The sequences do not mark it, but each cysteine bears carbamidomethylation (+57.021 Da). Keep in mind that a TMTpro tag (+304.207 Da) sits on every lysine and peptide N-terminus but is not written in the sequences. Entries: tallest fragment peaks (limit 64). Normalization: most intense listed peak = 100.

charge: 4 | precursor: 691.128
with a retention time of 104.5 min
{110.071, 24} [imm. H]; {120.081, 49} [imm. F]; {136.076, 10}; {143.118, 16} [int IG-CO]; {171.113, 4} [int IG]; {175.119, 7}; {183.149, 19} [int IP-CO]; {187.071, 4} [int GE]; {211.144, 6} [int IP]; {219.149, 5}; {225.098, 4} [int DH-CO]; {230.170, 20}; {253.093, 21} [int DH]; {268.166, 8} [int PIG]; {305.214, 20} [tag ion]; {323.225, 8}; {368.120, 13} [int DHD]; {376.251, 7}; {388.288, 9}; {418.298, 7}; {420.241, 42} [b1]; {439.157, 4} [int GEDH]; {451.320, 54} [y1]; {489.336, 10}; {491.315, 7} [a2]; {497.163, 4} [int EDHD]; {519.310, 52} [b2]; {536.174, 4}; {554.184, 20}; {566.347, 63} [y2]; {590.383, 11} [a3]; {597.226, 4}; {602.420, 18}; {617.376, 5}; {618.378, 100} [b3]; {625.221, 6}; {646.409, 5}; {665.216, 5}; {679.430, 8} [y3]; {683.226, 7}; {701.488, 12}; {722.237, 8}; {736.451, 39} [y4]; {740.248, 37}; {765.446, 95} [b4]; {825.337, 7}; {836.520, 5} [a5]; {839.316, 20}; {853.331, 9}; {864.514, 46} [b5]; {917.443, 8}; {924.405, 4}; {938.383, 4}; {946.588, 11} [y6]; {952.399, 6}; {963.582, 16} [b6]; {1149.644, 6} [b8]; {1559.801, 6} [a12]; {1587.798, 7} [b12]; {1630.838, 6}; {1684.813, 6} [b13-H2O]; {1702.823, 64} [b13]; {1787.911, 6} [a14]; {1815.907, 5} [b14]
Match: DVVFVVGEGEDHDIPIGIDK
Reliability: very strong
Competing matches: none
Chemical formula: C112[13C]14H199N25[15N]4O39
Monoisotopic mass: 2760.4831 Da
Explained intensity: 75%
Protein's organism: Mus musculus
Observed mass: 2760.483 Da
Residues whose order the peaks leave open: G7-E8, G9-H12, P15-I16

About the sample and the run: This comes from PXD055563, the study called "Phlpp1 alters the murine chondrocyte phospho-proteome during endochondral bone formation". The origin of the sample is Mus musculus. The peptides come from proteins digested with trypsin. Recorded on Orbitrap Fusion Lumos.